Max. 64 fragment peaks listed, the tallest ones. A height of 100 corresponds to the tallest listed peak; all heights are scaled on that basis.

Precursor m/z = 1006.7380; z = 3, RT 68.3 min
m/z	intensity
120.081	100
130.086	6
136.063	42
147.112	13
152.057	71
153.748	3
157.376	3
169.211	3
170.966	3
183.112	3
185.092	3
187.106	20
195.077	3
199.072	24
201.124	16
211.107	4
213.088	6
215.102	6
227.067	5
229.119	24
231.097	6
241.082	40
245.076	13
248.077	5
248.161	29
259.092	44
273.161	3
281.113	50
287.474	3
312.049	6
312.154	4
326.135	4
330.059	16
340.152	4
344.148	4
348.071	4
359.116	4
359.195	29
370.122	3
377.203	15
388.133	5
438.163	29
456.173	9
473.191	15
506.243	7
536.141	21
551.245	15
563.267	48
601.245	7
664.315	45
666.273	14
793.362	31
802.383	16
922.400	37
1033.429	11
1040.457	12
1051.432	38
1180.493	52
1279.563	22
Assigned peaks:
- 147.112: y1
- 248.161: y2
- 377.203: y3
- 506.243: y4
- 563.267: y5
- 664.315: y6
- 793.362: y7
- 922.400: y8
- 1051.432: y9
- 1180.493: y10
- 1279.563: y11
- 130.086: y1-NH3
- 359.195: y3-H2O
- 1033.429: y9-H2O
- 241.082: b2-NH3
- 456.173: b4-H3PO4
- 536.141: b4-H2O
- 1040.457: b9-H3PO4
- 187.106: int(DV-CO)
- 201.124: int(LD-CO)
- 213.088: int(ET-H2O)
- 215.102: int(DV)
- 227.067: int(ED-H2O)
- 229.119: int(LD)
- 231.097: int(ET)
- 245.076: int(ED)
- 259.092: int(EE)
- 326.135: int(EDV-H2O)
- 344.148: int(EDV)
- 370.122: int(EEE-H2O)
- 388.133: int(EEE)
- 473.191: int(DLED)
Candidates:
- EQS[Phospho]ELDQDLEDVEEVEEEETGEETK (almost certain)
Chemical formula: C118H185N28O62P | Error: -0.0 ppm | Share of listed intensity explained: 59% | Bond coverage: 11 of 24 | Protein: Nucleosome assembly protein 1-like 1 (Nap1l1, P28656) | Observed mass: 3017.192 Da

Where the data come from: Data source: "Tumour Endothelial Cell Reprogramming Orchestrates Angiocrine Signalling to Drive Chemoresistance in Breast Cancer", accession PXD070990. Species sampled: Mus musculus. The study asks how doxorubicin-induced reprogramming of tumour endothelial cells alters angiocrine signalling and promotes chemoresistance in the MMTV-PyMT mouse breast cancer model. For phosphoproteomics, MMTV-PyMT tumour-derived cancer cells were primed with conditioned media from tumour endothelial cells treated with vehicle or doxorubicin, then treated with vehicle (PBS) or doxorubicin for 45 minutes or 2 days. Sample conditions: strain: MMTV-PyMT tumour-derived cancer cells; material: cultured tumour epithelial cells; time: 2 days; extract: phosphopeptides (TiO2 enrichment). The proteins were cleaved with trypsin. Acquisition instrument: Q Exactive.